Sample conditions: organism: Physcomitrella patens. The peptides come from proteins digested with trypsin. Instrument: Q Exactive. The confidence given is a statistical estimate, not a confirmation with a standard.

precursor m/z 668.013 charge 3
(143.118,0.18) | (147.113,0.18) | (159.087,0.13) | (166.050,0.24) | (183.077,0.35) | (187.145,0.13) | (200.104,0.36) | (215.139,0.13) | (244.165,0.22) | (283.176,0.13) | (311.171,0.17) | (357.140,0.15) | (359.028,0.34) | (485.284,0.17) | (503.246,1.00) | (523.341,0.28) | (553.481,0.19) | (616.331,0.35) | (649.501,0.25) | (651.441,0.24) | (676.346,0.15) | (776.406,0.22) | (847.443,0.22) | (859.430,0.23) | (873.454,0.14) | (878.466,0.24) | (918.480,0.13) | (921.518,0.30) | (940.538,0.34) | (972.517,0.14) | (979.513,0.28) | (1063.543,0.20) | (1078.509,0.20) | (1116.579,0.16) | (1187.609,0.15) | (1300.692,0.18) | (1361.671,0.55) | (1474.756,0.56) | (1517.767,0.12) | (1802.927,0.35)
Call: AQGGTILGTSHTYVLPSGDK
Posterior probability: 99%
Alternative assignments: none close
PTMs: none
Matched intensity: 49%
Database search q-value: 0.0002
Neutral mass: 2001.017 Da
Order taken from the database: A1-Q2, G4-I6, G8-S10, Y13-V14, P16-D19
Matched peaks: y5 at 503.246 | y14 at 1474.756 | y13 at 1361.671 | b2 at 200.104 | y6 at 616.331 | y18 at 1802.927 | b2-17 at 183.077 | y9 at 979.513 | y8 at 878.466 | y1 at 147.113 | y10 at 1116.579 | int PSGD at 357.140 | y17^2 at 873.454 | int TI at 215.139 | int TI-28 at 187.145